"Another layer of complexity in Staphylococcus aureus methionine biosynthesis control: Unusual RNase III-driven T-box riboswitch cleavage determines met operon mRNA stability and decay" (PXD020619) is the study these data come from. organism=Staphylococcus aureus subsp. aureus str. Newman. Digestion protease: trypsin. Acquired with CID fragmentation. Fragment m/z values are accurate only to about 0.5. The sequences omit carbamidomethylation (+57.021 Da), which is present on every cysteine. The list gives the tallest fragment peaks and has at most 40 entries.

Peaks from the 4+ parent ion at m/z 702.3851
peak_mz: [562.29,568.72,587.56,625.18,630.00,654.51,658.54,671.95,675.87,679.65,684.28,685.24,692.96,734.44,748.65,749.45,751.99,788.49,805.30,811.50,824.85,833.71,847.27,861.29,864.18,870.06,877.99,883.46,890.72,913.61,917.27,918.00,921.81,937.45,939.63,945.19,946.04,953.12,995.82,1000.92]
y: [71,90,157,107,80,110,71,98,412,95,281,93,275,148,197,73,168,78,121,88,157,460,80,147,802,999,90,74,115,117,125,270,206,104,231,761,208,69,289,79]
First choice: VVSLLHGSYALGLLDAEDK[Label:13C(6)15N(2)]DTIYVAK[Label:13C(6)15N(2)]
Match confidence: very low
Other contenders: none close
Precursor neutral mass: 2805.511 Da
Fragment matches: 833.71: y15++ | 890.72: y16++ +L | 870.06: b17++ | 995.82: b19++ +DK[Label:13C(6)15N(2)] | 805.30: y14++ or b16++